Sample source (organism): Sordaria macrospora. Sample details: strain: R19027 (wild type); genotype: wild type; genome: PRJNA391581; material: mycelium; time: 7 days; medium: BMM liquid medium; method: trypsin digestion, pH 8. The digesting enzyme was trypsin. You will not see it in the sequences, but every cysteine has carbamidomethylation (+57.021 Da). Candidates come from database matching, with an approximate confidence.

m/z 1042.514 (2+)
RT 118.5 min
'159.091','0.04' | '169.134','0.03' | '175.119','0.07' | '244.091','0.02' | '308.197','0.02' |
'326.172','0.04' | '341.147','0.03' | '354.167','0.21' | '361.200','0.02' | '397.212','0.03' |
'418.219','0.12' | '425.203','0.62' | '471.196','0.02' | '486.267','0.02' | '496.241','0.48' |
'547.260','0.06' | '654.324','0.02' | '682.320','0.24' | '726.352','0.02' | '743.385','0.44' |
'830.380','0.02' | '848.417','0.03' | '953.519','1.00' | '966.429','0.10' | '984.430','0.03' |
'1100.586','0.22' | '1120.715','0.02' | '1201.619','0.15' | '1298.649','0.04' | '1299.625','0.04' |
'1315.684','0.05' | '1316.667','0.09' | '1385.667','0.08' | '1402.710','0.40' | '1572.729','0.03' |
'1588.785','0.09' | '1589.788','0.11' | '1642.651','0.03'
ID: (-17.03)-QEIAAWSNTFPLPVEGWR
Assignment confidence: very strong
Runners-up: nothing close
Modifications: cyclisation to pyroglutamate on the N-terminus; Calculated mass: 2083.0163 Da; Bonds covered: 12 of 17; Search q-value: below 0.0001; From protein: Serine hydroxymethyltransferase (SMACR_03713, A0A8S9A4H1); Position in protein: 538-555; Order taken from the database: Q1-I3, N8-T9, P11-L12, P13-V14
Assignments: 175.119 y1, 361.200 y2, 418.219 y3, 547.260 y4, 743.385 y6, 953.519 y8, 1100.586 y9, 1315.684 y11, 1402.710 y12, 1588.785 y13, 354.167 b3, 425.203 b4, 496.241 b5, 682.320 b6, 984.430 b9, 726.352 y6-NH3, 1298.649 y11-NH3, 1385.667 y12-NH3, 966.429 b9-H2O, 326.172 a3, 654.324 a6, 308.197 int(PLP), 159.091 imm. W, 1589.788 y13+i